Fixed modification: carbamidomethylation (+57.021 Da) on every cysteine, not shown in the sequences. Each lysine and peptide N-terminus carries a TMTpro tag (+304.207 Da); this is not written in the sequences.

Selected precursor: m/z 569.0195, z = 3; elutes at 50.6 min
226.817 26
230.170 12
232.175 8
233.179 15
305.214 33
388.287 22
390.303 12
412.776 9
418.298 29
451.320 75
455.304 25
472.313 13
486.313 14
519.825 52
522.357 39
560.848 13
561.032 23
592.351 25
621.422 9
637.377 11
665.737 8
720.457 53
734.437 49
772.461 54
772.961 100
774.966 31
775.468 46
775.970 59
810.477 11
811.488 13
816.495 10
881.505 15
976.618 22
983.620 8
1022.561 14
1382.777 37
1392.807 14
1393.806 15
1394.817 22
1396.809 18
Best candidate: SKFPDAK (99%)
Modifications: only the fixed ones | Formula: C60[13C]21H132N12[15N]6O20 | Monoisotopic mass: 1704.0392 Da | Bond coverage: 4 of 6 | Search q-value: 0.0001 | Source protein: Guanylate kinase (gmk, P60549) | Protein positions: 110-116 | Protein's organism: Bdellovibrio bacteriovorus | Neutral mass: 1704.037 Da | Order taken from the database: S1-K2, P4-D5
Peak assignments: y1 (451.32), y2 (522.36), y4 (734.44), y5 (881.51), b2 2+ (412.78), b3 2+ (486.31), b5 2+ (592.35), cleaved tag (305.21)

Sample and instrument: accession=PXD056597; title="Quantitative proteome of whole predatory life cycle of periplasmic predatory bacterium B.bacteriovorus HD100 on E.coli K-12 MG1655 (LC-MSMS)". Biological source: Bdellovibrio bacteriovorus HD100. Conditions of this sample: strain: HD100 and K-12 MG1655; material: cell pellet; genotype: wild type; medium: Ca/HEPES buffer. Proteins were cut into peptides with trypsin. Acquired on Orbitrap Fusion Lumos.